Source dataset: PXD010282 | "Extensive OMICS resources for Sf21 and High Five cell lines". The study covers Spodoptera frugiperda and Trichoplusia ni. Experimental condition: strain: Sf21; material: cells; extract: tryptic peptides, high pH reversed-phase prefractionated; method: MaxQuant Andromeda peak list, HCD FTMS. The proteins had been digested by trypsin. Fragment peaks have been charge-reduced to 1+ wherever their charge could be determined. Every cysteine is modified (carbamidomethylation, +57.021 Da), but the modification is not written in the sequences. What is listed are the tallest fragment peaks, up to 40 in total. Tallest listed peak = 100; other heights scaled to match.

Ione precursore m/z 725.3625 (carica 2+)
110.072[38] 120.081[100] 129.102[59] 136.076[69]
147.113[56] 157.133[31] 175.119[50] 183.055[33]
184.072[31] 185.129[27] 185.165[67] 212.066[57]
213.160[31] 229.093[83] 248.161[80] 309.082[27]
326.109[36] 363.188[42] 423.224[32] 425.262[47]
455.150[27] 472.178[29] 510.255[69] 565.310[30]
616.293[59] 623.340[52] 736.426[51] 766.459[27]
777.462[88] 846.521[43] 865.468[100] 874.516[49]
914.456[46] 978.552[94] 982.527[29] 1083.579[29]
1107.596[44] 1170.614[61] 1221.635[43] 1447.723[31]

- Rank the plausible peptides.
  NNNEIELLFDTK
Reliability: 0.99

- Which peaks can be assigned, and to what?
  147.113: y(1)+
248.161: y(2)+
363.188: y(3)+
510.255: y(4)+
623.340: y(5)+
736.426: y(6)+
865.468: y(7)+
978.552: y(8)+
1107.596: y(9)+
1221.635: y(10)+
229.093: b(2)+
472.178: b(4)+
129.102: y(1)-H2O+
212.066: b(2)-NH3+
326.109: b(3)-NH3+
455.150: b(4)-NH3+
120.081: F immonium

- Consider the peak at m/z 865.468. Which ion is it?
  The signal at m/z 865.468 is annotated y(7)+: the last 7 residues (ELLFDTK), charge 1+.

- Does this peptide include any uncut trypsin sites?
  Missed cleavages: none.

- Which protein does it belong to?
  SFRICE_009688 (SFRICE_009688, A0A2H1VPS4, Spodoptera frugiperda), residues 226 to 237 (other genes whose proteins hold it: 1).

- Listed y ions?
  y1, y2, y3, y4, y5, y6, y7, y8, y9 and y10.